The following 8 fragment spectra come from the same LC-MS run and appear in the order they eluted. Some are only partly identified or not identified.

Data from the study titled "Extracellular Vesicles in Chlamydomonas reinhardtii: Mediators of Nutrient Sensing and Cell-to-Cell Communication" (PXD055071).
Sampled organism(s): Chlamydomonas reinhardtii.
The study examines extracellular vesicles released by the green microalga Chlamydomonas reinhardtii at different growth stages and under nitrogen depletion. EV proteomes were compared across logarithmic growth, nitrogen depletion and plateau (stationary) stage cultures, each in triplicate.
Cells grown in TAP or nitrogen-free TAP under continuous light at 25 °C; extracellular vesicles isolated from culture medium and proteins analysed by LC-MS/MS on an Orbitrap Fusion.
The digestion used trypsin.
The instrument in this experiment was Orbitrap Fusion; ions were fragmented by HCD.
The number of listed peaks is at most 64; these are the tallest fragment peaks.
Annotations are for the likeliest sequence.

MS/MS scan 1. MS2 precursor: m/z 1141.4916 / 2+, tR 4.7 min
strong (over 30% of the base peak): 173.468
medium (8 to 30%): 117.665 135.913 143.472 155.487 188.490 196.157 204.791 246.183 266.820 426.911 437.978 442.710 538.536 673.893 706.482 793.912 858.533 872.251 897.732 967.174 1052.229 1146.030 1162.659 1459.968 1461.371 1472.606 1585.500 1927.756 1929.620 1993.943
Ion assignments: -
Best hit: no peptide assigned

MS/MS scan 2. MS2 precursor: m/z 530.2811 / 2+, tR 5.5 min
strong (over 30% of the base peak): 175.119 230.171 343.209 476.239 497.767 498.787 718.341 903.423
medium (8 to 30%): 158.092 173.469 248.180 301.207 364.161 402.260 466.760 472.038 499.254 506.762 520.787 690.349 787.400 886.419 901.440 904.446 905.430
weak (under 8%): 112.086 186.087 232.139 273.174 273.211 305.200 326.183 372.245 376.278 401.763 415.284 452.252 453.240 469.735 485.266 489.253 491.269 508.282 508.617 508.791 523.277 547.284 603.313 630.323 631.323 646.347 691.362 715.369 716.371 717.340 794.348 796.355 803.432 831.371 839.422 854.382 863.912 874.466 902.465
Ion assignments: -
Best hit: none found

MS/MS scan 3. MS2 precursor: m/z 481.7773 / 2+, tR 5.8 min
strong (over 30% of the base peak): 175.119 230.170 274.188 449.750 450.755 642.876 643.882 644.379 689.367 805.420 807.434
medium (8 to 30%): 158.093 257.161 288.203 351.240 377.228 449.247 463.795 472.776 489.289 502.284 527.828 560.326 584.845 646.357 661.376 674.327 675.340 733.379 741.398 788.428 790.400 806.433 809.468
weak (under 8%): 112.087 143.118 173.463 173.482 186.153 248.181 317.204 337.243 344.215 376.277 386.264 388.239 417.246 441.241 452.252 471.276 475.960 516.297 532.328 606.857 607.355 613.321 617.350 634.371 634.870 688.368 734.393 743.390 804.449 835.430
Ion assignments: 689.37 b5, 274.19 y2, 175.12 y1, 230.17 intact tag, 560.33 b4, 661.38 a5, 158.09 y1-NH3, 788.43 b6, 489.29 b3, 257.16 y2-NH3, 646.36 y6, 472.78 prec-H2O²⁺, 388.24 b2, 112.09 imm(R-NH3), 317.20 b1, 471.28 b3-H2O, 532.33 a4
Best hit: (+229.16)-SATAEVR (prob. 80%)

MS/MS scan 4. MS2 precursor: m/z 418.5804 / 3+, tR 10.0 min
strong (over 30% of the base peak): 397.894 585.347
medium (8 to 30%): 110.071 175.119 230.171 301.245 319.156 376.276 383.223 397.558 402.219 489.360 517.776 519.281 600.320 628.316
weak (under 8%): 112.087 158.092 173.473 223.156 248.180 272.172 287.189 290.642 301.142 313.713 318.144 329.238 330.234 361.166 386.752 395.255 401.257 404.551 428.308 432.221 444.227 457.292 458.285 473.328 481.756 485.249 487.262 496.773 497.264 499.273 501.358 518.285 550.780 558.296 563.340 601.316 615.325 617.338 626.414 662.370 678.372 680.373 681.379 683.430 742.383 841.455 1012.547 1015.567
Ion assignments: 402.22 b2, 376.28 y1, 110.07 imm(H), 489.36 y2, 628.32 b4, 230.17 intact tag, 600.32 a4, 313.71 y3²⁺, 626.41 y3, 499.27 b3, 287.19 b1
Best hit: (+229.16)-GDPEHLK(+229.16) (prob. 80%)

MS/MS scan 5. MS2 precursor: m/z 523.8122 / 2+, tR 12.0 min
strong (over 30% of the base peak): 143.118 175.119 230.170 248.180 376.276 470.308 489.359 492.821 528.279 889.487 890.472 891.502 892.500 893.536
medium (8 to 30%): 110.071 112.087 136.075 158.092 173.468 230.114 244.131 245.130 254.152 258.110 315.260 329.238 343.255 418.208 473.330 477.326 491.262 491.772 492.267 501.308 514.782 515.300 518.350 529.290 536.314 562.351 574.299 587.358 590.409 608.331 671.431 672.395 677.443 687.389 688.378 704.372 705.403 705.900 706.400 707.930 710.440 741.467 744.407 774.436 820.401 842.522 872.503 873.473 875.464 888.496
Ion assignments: -
Best hit: no confident match

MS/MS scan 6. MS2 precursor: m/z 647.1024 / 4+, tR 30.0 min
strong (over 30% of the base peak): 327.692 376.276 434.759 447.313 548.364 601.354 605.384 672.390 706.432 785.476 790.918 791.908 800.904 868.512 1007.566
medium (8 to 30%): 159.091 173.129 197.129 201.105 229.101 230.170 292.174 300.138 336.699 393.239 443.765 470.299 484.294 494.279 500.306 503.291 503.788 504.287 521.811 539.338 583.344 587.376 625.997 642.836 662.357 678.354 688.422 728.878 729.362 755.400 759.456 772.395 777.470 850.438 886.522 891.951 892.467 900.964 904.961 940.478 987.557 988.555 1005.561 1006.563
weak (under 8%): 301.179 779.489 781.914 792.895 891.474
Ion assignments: -
Best hit: none found

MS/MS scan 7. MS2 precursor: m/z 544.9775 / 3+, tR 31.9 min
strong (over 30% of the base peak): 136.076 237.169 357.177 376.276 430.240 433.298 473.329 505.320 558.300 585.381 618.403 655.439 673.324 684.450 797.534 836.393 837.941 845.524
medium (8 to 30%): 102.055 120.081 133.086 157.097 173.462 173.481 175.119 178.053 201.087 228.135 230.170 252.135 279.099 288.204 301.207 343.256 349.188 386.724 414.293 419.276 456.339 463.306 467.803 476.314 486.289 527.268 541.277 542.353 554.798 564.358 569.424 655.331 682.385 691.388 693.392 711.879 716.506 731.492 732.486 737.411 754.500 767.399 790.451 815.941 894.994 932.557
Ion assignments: 684.45 b4, 585.38 b3, 136.08 imm(Y), 836.39 y7, 797.53 b5, 430.24 y4, 673.32 y6, 558.30 y5, 230.17 intact tag, 456.34 b2, 541.28 y5-NH3, 343.26 b1, 102.06 imm(E), 175.12 y1
Best hit: (+229.16)-LLEVLYDQPTGR (prob. 99%)
Error: +1.3 ppm; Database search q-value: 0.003

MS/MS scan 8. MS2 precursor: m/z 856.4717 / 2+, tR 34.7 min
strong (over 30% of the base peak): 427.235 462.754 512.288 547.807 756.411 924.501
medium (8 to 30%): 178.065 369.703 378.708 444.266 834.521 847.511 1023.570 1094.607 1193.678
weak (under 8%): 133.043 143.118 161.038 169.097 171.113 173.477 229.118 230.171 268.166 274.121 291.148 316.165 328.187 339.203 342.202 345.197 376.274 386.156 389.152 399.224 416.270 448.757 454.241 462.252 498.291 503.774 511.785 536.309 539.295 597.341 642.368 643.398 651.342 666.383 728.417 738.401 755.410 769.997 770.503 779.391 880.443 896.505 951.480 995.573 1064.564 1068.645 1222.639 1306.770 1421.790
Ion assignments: -
Best hit: unknown